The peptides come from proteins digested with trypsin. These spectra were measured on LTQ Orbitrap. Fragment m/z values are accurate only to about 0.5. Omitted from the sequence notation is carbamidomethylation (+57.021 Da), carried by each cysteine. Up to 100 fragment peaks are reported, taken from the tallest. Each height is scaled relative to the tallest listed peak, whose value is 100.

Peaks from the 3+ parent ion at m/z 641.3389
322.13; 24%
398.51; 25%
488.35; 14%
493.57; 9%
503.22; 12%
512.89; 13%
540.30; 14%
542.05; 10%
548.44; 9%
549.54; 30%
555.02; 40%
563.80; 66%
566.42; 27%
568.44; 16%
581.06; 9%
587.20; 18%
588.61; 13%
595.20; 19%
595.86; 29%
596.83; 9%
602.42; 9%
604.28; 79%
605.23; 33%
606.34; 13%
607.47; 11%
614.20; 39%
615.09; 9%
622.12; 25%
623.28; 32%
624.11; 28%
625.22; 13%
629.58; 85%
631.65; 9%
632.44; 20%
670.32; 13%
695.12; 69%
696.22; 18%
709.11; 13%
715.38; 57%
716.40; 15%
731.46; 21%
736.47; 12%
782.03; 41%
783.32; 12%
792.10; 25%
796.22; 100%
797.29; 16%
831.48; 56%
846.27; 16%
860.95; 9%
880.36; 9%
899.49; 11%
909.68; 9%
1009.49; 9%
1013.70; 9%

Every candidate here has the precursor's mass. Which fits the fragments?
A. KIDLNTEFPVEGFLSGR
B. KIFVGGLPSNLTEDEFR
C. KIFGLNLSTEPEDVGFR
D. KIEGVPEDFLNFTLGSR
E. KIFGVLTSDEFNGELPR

B, that is, KIFVGGLPSNLTEDEFR. How many b and y ions match? 4 for A, 15 for B, 3 for C, 3 for D and 2 for E.

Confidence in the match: almost certain
Assigned peaks: y2 322.13, y5 695.12, y6 796.22, y10++ 604.28, b4 488.35, b6 602.42, b7 715.38, b9 899.49, b10 1013.70, b11++ 563.80, b12++ 614.20, b14++ 736.47, y5 13C 696.22, b7 13C 716.40, y6 13C 797.29